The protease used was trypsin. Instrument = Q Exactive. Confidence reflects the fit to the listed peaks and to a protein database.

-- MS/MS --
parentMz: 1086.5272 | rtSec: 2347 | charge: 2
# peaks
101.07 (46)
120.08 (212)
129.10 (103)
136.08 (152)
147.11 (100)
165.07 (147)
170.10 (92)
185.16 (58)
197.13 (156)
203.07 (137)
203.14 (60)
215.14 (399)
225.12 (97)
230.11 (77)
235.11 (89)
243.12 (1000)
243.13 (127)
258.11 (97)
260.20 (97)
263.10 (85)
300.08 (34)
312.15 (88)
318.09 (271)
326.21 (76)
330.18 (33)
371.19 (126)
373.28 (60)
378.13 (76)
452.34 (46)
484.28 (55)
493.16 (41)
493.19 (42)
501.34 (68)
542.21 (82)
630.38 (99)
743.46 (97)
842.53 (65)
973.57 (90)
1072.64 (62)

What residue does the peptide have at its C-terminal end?
K, lysine.

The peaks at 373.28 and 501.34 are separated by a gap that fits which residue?
Observed difference: 128.06. Matching residue: glutamine (Q). Residue mass: 128.06.

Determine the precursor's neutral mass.
Neutral mass = 2 × (m/z − 1.00728) = 2171.040 Da.

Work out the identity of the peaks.
215.14 a2; 318.09 int(SDD); 120.08 F immonium; 136.08 Y immonium; 243.13 b2; 371.19 int(IEQ); 129.10 y1-H2O; 147.11 y1; 630.38 y5; 743.46 y6; 225.12 b2-H2O; 260.20 y2; 973.57 y8; 312.15 b3-H2O; 542.21 b5-H2O; 378.13 int(DDF); 501.34 y4; 842.53 y7; 1072.64 y9; 373.28 y3; 484.28 int(IEQI); 101.07 Q immonium; 493.19 int(DDYV); 493.16 int(DDFD); 300.08 int(SDD-H2O); 330.18 int(VMV)

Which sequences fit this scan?
ELSDDFDDYVMVIEQIIK
Confidence: very high
Other candidates: none close

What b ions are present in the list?
b2.